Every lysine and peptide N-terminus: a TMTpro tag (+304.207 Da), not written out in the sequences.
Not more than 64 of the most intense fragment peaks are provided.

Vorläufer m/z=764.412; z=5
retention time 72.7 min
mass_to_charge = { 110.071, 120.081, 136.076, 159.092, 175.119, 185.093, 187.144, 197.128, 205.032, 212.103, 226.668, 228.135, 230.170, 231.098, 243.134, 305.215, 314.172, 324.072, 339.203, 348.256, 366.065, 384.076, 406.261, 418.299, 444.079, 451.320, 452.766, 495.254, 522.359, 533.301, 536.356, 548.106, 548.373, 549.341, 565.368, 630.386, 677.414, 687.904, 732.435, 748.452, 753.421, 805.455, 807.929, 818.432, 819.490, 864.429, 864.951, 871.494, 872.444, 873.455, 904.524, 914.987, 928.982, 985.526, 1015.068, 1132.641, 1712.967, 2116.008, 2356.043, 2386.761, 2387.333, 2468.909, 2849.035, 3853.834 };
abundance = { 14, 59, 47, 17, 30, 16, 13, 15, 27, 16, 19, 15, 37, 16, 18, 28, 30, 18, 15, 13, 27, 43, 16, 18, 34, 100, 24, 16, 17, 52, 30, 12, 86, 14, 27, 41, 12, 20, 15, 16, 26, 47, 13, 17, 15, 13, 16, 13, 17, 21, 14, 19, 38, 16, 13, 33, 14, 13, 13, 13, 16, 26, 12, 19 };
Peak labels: y1 at 451.32 | b3 at 533.30 | y6²⁺ at 630.39 | b17²⁺ at 928.98 | y4²⁺ at 536.36 | tag ion at 305.22 | y8²⁺ at 753.42 | y7²⁺ at 687.90 | b6 at 818.43 | b18²⁺ at 985.53 | b16²⁺ at 864.95 | b15²⁺ at 807.93
Likeliest peptide: GGNIGDGGGAADRVINQILTEMDGMSTKK (90%)
Modified residues: only the fixed ones
Formula: C142[13C]21H276N40[15N]6O53S2
Intensity explained: 26%
Cleavages seen: 11 of 28
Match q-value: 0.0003
Source protein: Transitional endoplasmic reticulum ATPase (VCP, P55072)
Location: 587-615
Measured neutral mass: 3817.024 Da
Order not shown by the fragments: G1-N3, I4-D6, G7-I15, L19-E21, G24-M25, S26-K28

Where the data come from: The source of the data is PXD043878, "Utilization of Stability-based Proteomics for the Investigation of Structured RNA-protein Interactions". The specimen is from Homo sapiens. Sample details: strain: LNCaP; material: nuclear lysate. Digestion: trypsin. For these measurements the instrument was Orbitrap Exploris 480 and fragmentation was done by HCD.